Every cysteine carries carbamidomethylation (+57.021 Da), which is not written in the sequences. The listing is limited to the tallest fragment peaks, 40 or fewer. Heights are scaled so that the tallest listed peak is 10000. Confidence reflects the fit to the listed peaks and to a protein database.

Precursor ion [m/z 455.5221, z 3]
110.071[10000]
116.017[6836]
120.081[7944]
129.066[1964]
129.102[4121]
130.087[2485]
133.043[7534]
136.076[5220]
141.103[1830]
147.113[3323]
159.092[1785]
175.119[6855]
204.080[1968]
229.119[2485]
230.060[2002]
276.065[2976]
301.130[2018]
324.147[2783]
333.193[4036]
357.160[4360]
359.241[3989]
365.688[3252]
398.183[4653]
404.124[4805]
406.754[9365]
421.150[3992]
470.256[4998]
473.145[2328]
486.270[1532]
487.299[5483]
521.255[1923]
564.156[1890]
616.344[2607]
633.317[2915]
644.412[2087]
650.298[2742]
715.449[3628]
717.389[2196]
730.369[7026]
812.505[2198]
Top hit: CDQCAPYHWK - 0.99
Calculated mass: 1363.5438 Da
Mass error: +0.5 ppm
Explained intensity: 45%
Bond coverage: 8 of 9
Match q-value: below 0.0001
Protein: Laminin subunit beta-3 (LAMB3, Q13751)
Protein's organism: Homo sapiens
Precursor neutral mass: 1363.544 Da
Residues the ladder does not order: C1-D2
Peak assignments: 110.07 (imm(H)), 133.04 (a1), 730.37 (y5), 136.08 (imm(Y)), 470.26 (y3), 404.12 (b3), 398.18 (PYH internal), 129.10 (y1-H2O), 333.19 (y2), 147.11 (y1), 365.69 (y5++), 276.07 (b2), 633.32 (y4), 130.09 (y1-NH3), 564.16 (b4), 159.09 (imm(W))

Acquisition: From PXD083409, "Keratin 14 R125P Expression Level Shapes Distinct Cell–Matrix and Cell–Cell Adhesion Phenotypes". The origin of the sample is Homo sapiens. Sample conditions: material: integrin adhesion complexes from keratinocytes; time: 72 h culture; extract: DTBP-crosslinked integrin adhesion complex isolation, in-gel trypsin digestion. Protein digestion was performed with trypsin. The data come from Q Exactive HF.